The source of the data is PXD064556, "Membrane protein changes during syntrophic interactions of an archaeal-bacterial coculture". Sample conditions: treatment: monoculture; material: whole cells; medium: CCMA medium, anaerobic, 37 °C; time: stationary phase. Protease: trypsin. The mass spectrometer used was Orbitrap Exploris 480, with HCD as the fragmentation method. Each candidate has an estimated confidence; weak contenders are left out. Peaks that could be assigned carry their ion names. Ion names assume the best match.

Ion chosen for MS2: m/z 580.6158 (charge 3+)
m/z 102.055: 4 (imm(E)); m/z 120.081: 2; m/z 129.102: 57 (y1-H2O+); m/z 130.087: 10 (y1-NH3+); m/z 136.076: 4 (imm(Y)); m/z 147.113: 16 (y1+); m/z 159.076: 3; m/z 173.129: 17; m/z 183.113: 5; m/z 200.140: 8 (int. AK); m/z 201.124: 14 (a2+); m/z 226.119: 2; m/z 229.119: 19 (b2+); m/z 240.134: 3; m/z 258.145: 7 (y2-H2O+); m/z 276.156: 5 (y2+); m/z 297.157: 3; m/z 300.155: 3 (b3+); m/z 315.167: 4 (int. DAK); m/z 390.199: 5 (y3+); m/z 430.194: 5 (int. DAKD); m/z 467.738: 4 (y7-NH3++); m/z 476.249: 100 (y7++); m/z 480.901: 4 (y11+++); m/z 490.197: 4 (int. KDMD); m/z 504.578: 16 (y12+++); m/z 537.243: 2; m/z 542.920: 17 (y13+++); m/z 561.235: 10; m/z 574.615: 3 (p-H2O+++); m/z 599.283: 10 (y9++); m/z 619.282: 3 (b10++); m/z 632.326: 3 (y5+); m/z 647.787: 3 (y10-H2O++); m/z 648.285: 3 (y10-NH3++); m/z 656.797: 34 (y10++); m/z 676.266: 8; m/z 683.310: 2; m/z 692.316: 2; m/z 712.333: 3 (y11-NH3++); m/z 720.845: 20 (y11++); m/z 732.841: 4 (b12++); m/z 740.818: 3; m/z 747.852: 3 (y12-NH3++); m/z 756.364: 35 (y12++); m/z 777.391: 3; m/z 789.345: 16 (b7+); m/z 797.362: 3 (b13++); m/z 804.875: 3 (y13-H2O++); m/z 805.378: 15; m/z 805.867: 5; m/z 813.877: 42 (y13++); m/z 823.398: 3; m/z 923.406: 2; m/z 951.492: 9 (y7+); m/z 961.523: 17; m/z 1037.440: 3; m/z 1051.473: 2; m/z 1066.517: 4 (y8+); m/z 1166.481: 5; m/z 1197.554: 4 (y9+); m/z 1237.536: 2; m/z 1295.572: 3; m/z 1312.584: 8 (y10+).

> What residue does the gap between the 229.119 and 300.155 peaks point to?
They sit 71.036 apart, and that matches alanine (A) (residue mass 71.037).

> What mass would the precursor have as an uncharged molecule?
It is 1738.826 Da, since (m/z − 1.00728) × 3 gives that value.

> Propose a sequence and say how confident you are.
IDAKDMDYRELNEK (almost certain, 99%)